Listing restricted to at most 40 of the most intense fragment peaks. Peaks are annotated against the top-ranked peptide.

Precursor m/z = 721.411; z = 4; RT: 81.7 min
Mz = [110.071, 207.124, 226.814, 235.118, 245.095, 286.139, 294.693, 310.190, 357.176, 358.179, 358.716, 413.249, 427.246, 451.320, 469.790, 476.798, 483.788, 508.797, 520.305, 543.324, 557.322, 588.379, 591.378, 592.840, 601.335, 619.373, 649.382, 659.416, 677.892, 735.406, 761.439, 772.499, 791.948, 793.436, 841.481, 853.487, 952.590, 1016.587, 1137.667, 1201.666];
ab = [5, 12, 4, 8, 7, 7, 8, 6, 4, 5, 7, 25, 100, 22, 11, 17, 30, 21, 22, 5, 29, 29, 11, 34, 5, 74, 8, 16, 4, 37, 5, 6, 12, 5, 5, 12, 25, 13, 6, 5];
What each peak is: y1 (451.320); y2 (588.379); y2^2 (294.693); y3 (659.416); y4 (772.499); y6 (1016.587); y6^2 (508.797); y8 (1201.666); y8^2 (601.335); y12^2 (793.436); b2 (520.305); b3 (619.373); b5 (853.487); b5^2 (427.246); b6^2 (483.788); b7^2 (557.322); b8^2 (592.840); b9^2 (649.382); b10^2 (677.892); b11^2 (735.406); b12^2 (791.948); b13^2 (841.481); y6-CH4SO (952.590); y6-CH4SO^2 (476.798); y8-CH4SO (1137.667); y12-CH4SO^2 (761.439); a3 (591.378); int(PH-CO) (207.124); int(PH) (235.118); int(PM[Oxidation]) (245.095); int(IGD) (286.139); int(AIGD) (357.176); int(PM[Oxidation]L) (358.179); immonium H (110.071)
Likeliest peptide: [TMTpro]-TNVPHIFAIGDIVGQPM[Oxidation]LAHK[TMTpro], very strong
Modifications: a TMTpro tag on the N-terminus, oxidation on M17 and a TMTpro tag on K21 | Elemental formula: C119[13C]14H214N30[15N]4O34S | Theoretical neutral mass: 2881.6134 Da | Cleavages seen: 16 of 20 | Neutral mass: 2881.615 Da | Order taken from the database: T1-N2, P4-H5, G14-Q15, P16-M17

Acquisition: Protein digestion was performed with trypsin. Instrument | Orbitrap Fusion Lumos.